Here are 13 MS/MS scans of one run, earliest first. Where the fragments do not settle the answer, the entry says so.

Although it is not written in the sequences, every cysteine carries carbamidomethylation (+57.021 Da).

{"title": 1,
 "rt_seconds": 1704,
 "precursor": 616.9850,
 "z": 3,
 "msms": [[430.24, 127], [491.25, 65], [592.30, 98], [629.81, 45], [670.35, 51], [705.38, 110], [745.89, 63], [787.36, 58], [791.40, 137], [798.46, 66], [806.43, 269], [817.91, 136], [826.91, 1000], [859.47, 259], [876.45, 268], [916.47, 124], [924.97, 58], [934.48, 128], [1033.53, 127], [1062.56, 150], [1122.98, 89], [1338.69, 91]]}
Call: PVAGADFEKQTLTTDAGK (secure, 99%)
Precursor error: +3.6 ppm
Identified fragments: 491.25 is y5 | 592.30 is y6 | 705.38 is y7 | 806.43 is y8 | 934.48 is y9 | 1062.56 is y10 | 1338.69 is y12 | 791.40 is y15 2+ | 826.91 is y16 2+ | 876.45 is y17 2+ | 787.36 is b8 | 916.47 is y9-H2O | 817.91 is y16-H2O 2+

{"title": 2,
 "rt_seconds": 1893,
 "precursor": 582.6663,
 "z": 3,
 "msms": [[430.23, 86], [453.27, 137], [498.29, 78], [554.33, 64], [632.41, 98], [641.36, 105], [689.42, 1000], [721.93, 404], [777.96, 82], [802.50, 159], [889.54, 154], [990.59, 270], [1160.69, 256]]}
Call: ATEPGKAVTSLGSTLAIK via the M+2 peak (probable, 90%)
Identified fragments: 632.41 is y6 | 689.42 is y7 | 802.50 is y8 | 889.54 is y9 | 990.59 is y10 | 1160.69 is y12 | 721.93 is y15 2+ | 777.96 is y16-NH3 2+

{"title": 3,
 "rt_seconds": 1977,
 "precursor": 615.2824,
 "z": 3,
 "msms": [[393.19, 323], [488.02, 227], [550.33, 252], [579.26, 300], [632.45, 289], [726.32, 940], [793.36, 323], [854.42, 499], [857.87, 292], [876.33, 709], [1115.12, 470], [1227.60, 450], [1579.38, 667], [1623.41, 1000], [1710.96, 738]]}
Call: KEGDDSEDLKFWMDK via the M+1 peak (secure, 99%)
Identified fragments: 393.19 is y3 | 579.26 is y4 | 726.32 is y5 | 854.42 is y6 | 793.36 is y13 2+ | 857.87 is y14 2+ | 876.33 is b8

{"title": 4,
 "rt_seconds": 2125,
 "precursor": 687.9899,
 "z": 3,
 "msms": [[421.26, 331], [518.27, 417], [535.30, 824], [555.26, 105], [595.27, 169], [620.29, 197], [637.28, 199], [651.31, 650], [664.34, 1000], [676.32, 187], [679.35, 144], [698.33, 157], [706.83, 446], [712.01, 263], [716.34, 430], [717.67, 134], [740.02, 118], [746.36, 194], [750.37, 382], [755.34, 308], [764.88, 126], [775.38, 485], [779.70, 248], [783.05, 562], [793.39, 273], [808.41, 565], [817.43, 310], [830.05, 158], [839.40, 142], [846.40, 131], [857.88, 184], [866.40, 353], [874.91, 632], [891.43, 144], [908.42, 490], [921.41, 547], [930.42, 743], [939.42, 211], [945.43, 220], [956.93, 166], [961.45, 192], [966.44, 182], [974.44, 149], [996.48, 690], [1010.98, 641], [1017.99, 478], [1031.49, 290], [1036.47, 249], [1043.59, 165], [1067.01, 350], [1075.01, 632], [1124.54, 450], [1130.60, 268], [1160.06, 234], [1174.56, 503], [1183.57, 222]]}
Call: LAEGFNELKQDEENFVR plus an aluminium ion in place of three protons (+23.958 Da), site not determined (probable, 90%)
Identified fragments: 421.26 is y3 | 535.30 is y4 | 664.34 is y5 | 793.39 is y6 | 908.42 is y7 | 1036.47 is y8 | 846.40 is y13 2+ | 874.91 is y14 2+ | 939.42 is y15 2+ | 518.27 is b5 | 775.38 is y6-H2O | 706.83 is y11-H2O 2+ | 866.40 is y14-NH3 2+ | 930.42 is y15-H2O 2+ | 966.44 is y16-NH3 2+ | 755.34 is b13-H2O 2+ | 1031.49 is p 2+

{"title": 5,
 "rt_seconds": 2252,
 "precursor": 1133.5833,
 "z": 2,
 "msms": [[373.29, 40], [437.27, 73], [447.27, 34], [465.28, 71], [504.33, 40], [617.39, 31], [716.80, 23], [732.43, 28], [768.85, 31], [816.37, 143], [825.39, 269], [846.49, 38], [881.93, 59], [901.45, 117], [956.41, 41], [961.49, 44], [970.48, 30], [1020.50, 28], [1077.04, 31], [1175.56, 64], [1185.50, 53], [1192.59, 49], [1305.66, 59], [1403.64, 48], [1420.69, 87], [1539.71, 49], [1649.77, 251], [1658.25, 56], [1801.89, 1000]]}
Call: IITHPN[Ammonia-loss]FNGNTLDNDIMLIK (outside chance, 10%); IITHPNFN[Ammonia-loss]GNTLDNDIMLIK (outside chance, 10%); IITHPNFNGN[Ammonia-loss]TLDNDIMLIK (outside chance, 10%)
Identified fragments under the best match: 373.29 is y3 | 504.33 is y4 | 732.43 is y6 | 846.49 is y7 | 961.49 is y8 | 1801.89 is y16 | 901.45 is y16 2+ | 1020.50 is y18 2+ | 1077.04 is y19 2+ | 465.28 is b4 | 1192.59 is b11 | 1305.66 is b12 | 1420.69 is b13 | 1649.77 is b15 | 825.39 is b15 2+ | 881.93 is b16 2+ | 447.27 is b4-H2O | 1175.56 is b11-NH3 | 1403.64 is b13-NH3 | 816.37 is b15-H2O 2+

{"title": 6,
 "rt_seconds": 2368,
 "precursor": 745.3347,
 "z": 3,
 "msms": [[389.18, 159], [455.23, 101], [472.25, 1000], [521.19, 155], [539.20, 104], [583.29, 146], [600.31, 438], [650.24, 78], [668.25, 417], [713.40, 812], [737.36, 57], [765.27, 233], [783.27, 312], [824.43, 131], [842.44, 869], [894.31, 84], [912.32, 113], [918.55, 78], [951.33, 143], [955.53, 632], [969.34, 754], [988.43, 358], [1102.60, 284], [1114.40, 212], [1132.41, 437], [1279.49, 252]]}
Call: ASNLEEDEGYFLELQPAER plus an aluminium ion in place of three protons (+23.958 Da), site not determined (probable, 90%)
Identified fragments: 472.25 is y4 | 600.31 is y5 | 713.40 is y6 | 842.44 is y7 | 955.53 is y8 | 1102.60 is y9 | 668.25 is b6 | 783.27 is b7 | 912.32 is b8 | 969.34 is b9 | 1132.41 is b10 | 455.23 is y4-NH3 | 824.43 is y7-H2O | 521.19 is b5-H2O | 650.24 is b6-H2O | 765.27 is b7-H2O | 894.31 is b8-H2O | 951.33 is b9-H2O | 1114.40 is b10-H2O

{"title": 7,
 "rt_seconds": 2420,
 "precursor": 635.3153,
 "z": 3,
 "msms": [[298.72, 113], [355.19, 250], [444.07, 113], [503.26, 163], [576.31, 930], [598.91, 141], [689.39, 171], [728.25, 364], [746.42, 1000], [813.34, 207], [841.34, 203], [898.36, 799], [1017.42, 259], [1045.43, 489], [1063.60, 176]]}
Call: AVAEEM[Oxidation]GIGFLGIGFQPK, carrying an aluminium ion in place of three protons (+23.958 Da) at an undetermined site (uncertain, 40%)
Identified fragments: 576.31 is y5 | 689.39 is y6 | 746.42 is y7 | 1063.60 is y10 | 728.25 is b7 | 841.34 is b8 | 898.36 is b9 | 1045.43 is b10 | 813.34 is a8

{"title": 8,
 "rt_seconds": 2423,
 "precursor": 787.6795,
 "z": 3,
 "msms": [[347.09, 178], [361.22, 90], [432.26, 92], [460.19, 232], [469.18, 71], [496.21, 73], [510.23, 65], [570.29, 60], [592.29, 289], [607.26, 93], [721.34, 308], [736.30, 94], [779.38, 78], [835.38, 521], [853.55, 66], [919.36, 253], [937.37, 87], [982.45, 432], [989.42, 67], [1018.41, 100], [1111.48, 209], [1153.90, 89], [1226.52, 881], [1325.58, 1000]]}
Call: no reliable match

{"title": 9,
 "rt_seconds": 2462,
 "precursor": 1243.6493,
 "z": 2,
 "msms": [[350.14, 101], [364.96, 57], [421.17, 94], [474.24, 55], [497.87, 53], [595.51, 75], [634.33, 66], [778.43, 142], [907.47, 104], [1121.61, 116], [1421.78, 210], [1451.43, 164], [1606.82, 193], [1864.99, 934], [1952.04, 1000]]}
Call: YDAAISPSFIEGLTLEGPIGHAAR via the M+1 peak (probable, 90%)
Identified fragments: 778.43 is y8 | 907.47 is y9 | 1121.61 is y11 | 1864.99 is y18 | 1952.04 is y19 | 350.14 is b3 | 421.17 is b4

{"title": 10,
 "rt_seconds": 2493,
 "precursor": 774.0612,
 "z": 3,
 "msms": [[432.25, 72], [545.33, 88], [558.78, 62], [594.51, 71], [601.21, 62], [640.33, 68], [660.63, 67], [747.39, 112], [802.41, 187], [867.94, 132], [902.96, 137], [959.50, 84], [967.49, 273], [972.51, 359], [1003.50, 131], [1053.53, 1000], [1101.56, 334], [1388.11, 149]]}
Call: TLTAEAES[Formyl]FLKEGIQEQLER (outside chance, 35%)
Identified fragments: 802.41 is y6 | 972.51 is y8 | 1101.56 is y9 | 902.96 is y15 2+ | 967.49 is y16 2+ | 1053.53 is y18 2+

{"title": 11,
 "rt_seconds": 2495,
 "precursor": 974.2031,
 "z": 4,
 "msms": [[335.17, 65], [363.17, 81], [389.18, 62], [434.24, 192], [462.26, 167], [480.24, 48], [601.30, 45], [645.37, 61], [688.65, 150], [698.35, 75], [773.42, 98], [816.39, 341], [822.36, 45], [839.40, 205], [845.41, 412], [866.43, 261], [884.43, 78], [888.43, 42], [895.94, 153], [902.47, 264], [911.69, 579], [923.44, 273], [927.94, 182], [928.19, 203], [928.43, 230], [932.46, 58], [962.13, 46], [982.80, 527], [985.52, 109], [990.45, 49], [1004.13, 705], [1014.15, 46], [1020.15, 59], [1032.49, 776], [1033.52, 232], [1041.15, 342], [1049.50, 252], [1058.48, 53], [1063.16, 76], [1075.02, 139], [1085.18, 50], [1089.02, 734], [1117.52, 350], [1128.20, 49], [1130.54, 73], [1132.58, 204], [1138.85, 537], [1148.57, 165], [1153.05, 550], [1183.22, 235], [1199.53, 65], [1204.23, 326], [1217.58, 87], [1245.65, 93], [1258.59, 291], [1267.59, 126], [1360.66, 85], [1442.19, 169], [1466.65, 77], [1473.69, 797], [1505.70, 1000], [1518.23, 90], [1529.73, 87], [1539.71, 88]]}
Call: EGPPVFEQPEMTYEKLM[Dioxidation]EYGNMLVM[Oxidation]EQENVKR (outside chance, 20%); EGPPVFEQPEMTYEKLM[Dioxidation]EYGNM[Oxidation]LVMEQENVKR (outside chance, 15%)
Identified fragments under the best match: 645.37 is y5 | 773.42 is y6 | 902.47 is y7 | 1049.50 is y8 | 1148.57 is y9 | 928.43 is y15 2+ | 1130.54 is y18 2+ | 1505.70 is y24 2+ | 1004.13 is y24 3+ | 1138.85 is y27 3+ | 1204.23 is y29 3+ | 480.24 is b5 | 884.43 is b8 | 1032.49 is y8-NH3 | 1267.59 is y20-H2O 2+ | 1473.69 is y24-CH4SO 2+ | 363.17 is b4-H2O | 601.30 is internal-PVFEQ | 698.35 is internal-PPVFEQ

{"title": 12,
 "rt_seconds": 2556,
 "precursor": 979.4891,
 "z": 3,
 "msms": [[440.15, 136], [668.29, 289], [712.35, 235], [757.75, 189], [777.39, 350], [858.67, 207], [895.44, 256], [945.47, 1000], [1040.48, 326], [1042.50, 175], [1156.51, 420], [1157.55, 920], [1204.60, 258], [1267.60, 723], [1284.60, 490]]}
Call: KSDLGEFPAPDPSVLVQNFNISDFN[Deamidated]GK (favoured, 80%)
Identified fragments: 668.29 is y6 | 1156.51 is y10 | 1284.60 is y11 | 777.39 is b7 | 945.47 is b9 | 1042.50 is b10 | 1157.55 is b11 | 712.35 is b14-NH3 2+

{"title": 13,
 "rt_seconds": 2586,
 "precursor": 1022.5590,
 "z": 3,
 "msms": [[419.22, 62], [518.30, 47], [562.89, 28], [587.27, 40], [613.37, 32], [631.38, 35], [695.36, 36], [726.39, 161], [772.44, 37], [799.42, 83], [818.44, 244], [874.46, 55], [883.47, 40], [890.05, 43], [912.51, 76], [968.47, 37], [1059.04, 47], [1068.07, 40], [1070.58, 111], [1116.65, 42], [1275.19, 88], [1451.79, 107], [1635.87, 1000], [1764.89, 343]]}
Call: TAVFVLSTLQQIEPSPGQVSALVLCHTR[Methyl] (uncertain, 40%)
Identified fragments: 587.27 is y4 | 799.42 is y6 | 912.51 is y7 | 1070.58 is y9 | 1451.79 is y13 | 726.39 is y13 2+ | 1635.87 is y15 | 818.44 is y15 2+ | 1764.89 is y16 | 419.22 is b4 | 518.30 is b5 | 631.38 is b6 | 1059.04 is y19-NH3 2+ | 613.37 is b6-H2O

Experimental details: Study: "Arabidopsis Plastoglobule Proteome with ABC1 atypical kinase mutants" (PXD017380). Sample: Arabidopsis thaliana. The sample: strain: Col-0; time: 2.5 weeks growth; medium: soil, 16 hour photoperiod. The sample was digested using trypsin. The spectra were recorded on Q Exactive.